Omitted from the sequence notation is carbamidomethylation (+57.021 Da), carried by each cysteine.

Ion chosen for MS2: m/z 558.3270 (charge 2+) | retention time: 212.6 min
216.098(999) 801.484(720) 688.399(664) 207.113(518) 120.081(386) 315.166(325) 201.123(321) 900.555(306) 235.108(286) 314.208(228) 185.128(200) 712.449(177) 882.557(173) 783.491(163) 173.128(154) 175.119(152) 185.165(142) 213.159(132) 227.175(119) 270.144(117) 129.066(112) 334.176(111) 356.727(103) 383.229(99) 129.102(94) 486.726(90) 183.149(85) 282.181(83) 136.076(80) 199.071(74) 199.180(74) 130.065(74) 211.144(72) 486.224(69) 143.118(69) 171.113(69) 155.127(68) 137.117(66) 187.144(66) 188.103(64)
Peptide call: TNVIQ[Deamidated]SLLAR (confidence 0.90)
Mods: deamidation on Q5
Chemical formula: C48H86N14O16
Precursor error: +4.3 ppm
Intensity explained: 59%
Bond coverage: 4 of 9
Protein match: Phosphatidylinositol-3-phosphatase SAC1 (SACM1L, Q9NTJ5)
Location: 396-405
Protein's organism: Homo sapiens
Precursor neutral mass: 1114.639 Da
Order not shown by the fragments: T1-N2, Q5-A9
Annotation:
| m/z | ion |
|---|---|
| 216.098 | b2 |
| 801.484 | y7 |
| 688.399 | y6 |
| 315.166 | b3 |
| 201.123 | internal SL |
| 900.555 | y8 |
| 314.208 | internal SLL |
| 185.128 | internal LA |
| 173.128 | internal SL-CO |
| 175.119 | y1 |
| 185.165 | internal VI-CO |
| 213.159 | internal VI |
| 227.175 | internal LL |
| 199.071 | b2-NH3 |
| 199.180 | internal LL-CO |
| 188.103 | a2 |

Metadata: Material from Homo sapiens was analysed. Recorded for this sample: material: formalin-fixed paraffin-embedded tumor tissue; clinical group: diffuse large B-cell lymphoma; mixed: patient tumor and super-SILAC cell line standard; extract: tryptic peptides, strong anion exchange fractionation. The peptides result from digestion with trypsin. Fragmentation used: HCD.